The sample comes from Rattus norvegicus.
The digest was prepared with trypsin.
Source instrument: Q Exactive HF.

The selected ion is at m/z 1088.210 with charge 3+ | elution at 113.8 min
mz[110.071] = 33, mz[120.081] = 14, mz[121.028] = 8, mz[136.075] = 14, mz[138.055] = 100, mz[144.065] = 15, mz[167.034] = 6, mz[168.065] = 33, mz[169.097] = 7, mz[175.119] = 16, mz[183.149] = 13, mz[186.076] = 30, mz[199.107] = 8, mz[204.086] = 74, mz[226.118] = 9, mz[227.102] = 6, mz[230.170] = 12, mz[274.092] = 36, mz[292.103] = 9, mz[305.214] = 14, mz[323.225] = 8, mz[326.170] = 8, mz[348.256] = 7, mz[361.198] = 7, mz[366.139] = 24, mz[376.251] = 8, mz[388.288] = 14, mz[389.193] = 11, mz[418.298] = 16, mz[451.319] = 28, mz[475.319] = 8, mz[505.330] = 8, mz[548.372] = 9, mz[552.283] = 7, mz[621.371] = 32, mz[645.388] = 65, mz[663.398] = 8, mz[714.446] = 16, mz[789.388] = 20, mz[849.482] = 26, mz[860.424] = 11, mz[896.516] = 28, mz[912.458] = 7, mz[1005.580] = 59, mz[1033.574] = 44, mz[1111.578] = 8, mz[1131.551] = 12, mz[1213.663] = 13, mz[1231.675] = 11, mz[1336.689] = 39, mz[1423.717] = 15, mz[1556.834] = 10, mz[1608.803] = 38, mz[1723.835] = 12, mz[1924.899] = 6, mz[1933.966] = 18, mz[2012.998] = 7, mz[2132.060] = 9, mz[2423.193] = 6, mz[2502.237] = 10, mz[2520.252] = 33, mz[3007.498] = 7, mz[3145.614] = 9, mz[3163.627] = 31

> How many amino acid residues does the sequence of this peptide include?
Peptide length = 28 residues.

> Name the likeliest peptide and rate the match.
{"[TMTpro]-LSAS[Phospho]PPGHPTPIDGGASPQFDLDVFISR": "99%"}

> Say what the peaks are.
[(645.388, "b4-H3PO4"), (1033.574, "b8-H3PO4"), (1336.689, "y11"), (1608.803, "y15"), (110.071, "imm(H)"), (2520.252, "y24"), (621.371, "y5"), (896.516, "b7-H3PO4"), (849.482, "y7"), (1933.966, "y18"), (418.298, "b1"), (175.119, "y1"), (1423.717, "y12"), (305.214, "cleaved tag"), (120.081, "imm(F)"), (1131.551, "b8"), (1723.835, "y16"), (389.193, "internal PPGH"), (1231.675, "b10-H3PO4"), (1556.834, "b13-H3PO4"), (2502.237, "y24-H2O"), (2132.060, "y20"), (548.372, "a3"), (226.118, "internal PQ"), (326.170, "internal PID"), (505.330, "b2"), (199.107, "internal PT"), (1111.578, "y9"), (2423.193, "y23")]

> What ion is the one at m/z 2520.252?
m/z 2520.252 is identified as y24, representing the last 24 residues (PPGHPTPIDGGASPQFDLDVFISR), charge 1+.